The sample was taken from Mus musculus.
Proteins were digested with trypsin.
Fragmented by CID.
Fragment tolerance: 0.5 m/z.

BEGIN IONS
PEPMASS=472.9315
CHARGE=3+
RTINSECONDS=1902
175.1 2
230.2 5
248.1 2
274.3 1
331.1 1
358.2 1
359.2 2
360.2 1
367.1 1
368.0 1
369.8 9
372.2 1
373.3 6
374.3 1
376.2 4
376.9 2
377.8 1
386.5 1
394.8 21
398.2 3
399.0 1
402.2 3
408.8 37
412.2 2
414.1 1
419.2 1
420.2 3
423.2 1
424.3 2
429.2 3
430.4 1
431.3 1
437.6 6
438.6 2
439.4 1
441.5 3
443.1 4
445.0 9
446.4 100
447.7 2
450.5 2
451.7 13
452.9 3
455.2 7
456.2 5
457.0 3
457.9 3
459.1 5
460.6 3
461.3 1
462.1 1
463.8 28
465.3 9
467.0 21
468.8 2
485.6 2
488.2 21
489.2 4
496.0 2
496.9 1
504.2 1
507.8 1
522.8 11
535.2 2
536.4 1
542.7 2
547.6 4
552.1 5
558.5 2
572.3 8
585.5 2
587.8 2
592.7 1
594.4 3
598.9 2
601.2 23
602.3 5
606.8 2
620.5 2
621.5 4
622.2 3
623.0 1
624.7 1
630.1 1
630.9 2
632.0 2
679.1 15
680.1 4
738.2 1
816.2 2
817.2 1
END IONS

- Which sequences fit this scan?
  [+229.1629]-AAYSGHIDVVR [very high]

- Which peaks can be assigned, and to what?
  175.1 [y1], 369.8 [y6++], 373.3 [y3], 374.3 [y3 13C], 398.2 [y7++], 408.8 [b6++], 465.3 [b7++], 467.0 [precursor-H2O+++], 488.2 [y4], 489.2 [y4 13C], 522.8 [b8++], 535.2 [b3], 572.3 [b9++], 601.2 [y5], 602.3 [y5 13C], 622.2 [b4], 623.0 [b4 13C], 679.1 [b5], 680.1 [b5 13C]

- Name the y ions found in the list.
  y1, y3, y4, y5, y6 and y7.

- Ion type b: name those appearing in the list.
  b3, b4, b5, b6, b7, b8 and b9.